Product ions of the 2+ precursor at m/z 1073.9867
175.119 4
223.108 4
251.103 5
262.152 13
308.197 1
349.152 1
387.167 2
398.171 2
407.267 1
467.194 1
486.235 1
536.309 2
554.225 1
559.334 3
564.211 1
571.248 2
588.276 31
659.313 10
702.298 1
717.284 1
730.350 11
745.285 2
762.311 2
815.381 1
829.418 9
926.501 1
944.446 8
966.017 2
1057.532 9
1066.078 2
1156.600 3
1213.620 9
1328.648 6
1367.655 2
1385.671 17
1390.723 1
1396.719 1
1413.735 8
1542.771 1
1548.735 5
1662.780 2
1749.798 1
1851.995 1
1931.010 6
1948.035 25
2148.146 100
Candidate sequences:
#1 SYFSNYGN(deam)GVIDVAAPGGDSR, 0.99
PTMs: deamidation on N8; Theoretical neutral mass: 2145.9603 Da; Backbone bonds with an ion: 16 of 20; Protein match: Thermophilic serine proteinase (SRIMR7_31970, A0ABY3Z8Z8); Protein positions: 391-411; Observed mass: 2145.959 Da
Peaks accounted for:
175.119 4 y1
223.108 4 a2
251.103 5 b2
262.152 13 y2
308.197 1 n/a
349.152 1 internal-FSN
387.167 2 n/a
398.171 2 b3
407.267 1 n/a
467.194 1 b4-H2O
486.235 1 n/a
536.309 2 n/a
554.225 1 n/a
559.334 3 n/a
564.211 1 n/a
571.248 2 y6-NH3
588.276 31 y6
659.313 10 y7
702.298 1 n/a
717.284 1 n/a
730.350 11 y8
745.285 2 b6-NH3
762.311 2 b6
815.381 1 n/a
829.418 9 y9
926.501 1 n/a
944.446 8 y10
966.017 2 n/a
1057.532 9 y11
1066.078 2 n/a
1156.600 3 y12
1213.620 9 y13
1328.648 6 y14
1367.655 2 y15-H2O
1385.671 17 y15
1390.723 1 n/a
1396.719 1 n/a
1413.735 8 n/a
1542.771 1 n/a
1548.735 5 y16
1662.780 2 y17
1749.798 1 y18
1851.995 1 n/a
1931.010 6 n/a
1948.035 25 n/a
2148.146 100 n/a

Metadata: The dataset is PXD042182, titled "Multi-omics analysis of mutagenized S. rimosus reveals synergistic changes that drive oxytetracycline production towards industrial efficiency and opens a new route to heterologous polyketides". The sample was sourced from Streptomyces rimosus subsp. rimosus. Sample details: material: cells. Proteins were digested with trypsin. The peptides were measured on Q Exactive HF. Where isotope peaks gave a fragment's charge, it was converted to its singly charged m/z.